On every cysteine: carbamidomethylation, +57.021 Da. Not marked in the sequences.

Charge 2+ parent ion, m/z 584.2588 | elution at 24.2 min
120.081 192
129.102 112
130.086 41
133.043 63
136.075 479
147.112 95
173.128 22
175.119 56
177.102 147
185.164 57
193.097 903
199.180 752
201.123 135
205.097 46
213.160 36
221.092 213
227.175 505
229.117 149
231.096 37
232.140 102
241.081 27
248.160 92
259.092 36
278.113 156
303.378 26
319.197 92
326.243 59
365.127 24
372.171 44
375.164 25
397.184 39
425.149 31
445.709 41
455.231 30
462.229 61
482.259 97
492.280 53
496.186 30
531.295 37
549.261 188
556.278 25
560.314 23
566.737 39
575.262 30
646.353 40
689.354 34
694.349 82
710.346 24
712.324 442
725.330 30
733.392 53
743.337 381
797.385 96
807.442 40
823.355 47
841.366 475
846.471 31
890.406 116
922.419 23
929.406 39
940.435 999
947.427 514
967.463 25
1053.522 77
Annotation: a2 (193.097), y8 (947.427), imm(Y) (136.075), y6 (743.337), b2 (221.092), imm(F) (120.081), b3 (278.113), y7 (890.406), y1-18 (129.102), y4 (482.259), y1 (147.112), y2 (248.160), y3 (319.197), imm(C(cam)) (133.043), y6^2 (372.171), y7^2 (445.709), y1-17 (130.086), int(CTY) (425.149), int(CTYA) (496.186), y6-18 (725.330), int(GFC) (365.127)
Call: GYGFCTYATK
Chance of being right: 0.99
Modified residues: only the fixed ones
Molecular formula: C53H74N12O16S
Calculated monoisotopic mass: 1166.5066 Da
Explained intensity: 42%
Cleavages seen: 7 of 9
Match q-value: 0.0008
Neutral mass: 1166.503 Da
Residues the ladder does not order: G1-Y2, C5-T6

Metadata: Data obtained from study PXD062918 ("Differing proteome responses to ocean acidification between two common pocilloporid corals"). The sample comes from Stylophora pistillata. The study asks how two pocilloporid corals, Stylophora pistillata and Pocillopora damicornis, adjust their proteomes to ocean acidification. Colonies were kept for about two months in seawater at control (~480 ppm), moderate (~940 ppm) or high (~2800 ppm) pCO2, and whole-body tissue was analysed by label-free quantitative proteomics with three or more replicates per species and treatment. Sample conditions: material: whole body tissue; treatment: seawater pCO2 ~940 ppm; time: 62 days; medium: seawater at 28 C; method: Q Exactive HF, label-free. For digestion, trypsin was used. Fragmentation mode: HCD.